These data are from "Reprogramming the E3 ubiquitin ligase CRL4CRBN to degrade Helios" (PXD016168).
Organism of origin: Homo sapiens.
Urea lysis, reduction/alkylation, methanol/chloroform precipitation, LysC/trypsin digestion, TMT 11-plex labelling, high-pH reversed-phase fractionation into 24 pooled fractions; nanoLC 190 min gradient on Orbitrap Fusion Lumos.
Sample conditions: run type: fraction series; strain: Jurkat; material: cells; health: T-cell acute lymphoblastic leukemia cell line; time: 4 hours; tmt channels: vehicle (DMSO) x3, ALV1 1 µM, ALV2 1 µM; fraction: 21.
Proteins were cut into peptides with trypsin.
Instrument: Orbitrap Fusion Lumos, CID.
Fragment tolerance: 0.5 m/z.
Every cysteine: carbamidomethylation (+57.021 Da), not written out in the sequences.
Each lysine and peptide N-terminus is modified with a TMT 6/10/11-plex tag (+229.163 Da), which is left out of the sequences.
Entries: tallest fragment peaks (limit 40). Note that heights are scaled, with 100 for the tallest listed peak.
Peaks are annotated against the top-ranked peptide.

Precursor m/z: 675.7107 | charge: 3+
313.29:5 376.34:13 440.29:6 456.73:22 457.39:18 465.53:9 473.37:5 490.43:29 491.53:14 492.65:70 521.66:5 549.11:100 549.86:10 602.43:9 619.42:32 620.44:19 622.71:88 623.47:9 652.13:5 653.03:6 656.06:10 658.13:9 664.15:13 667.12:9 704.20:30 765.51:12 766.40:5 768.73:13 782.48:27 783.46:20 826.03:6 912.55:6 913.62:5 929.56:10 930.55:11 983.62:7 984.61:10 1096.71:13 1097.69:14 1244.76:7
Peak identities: 549.11 is b9²⁺; 622.71 is b10²⁺; 492.65 is b8²⁺; 619.42 is y3; 704.20 is b11²⁺; 490.43 is y2; 782.48 is y4; 456.73 is b7²⁺; 376.34 is y1; 768.73 is b12²⁺; 1096.71 is b9; 765.51 is y4-NH3; 929.56 is y5; 465.53 is y5²⁺; 602.43 is y3-NH3; 983.62 is b8; 473.37 is y2-NH3; 766.40 is y4-NH3 M+1
Proposed peptides: {"AQQGLNAALFYENK": "99%"}
Mods: only the fixed ones
Chemical formula: C86[13C]8H147N21[15N]2O26
Precursor error: +0.3 ppm
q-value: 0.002
Protein match: Eukaryotic translation initiation factor 5B (EIF5B, O60841)
Protein positions: 799-812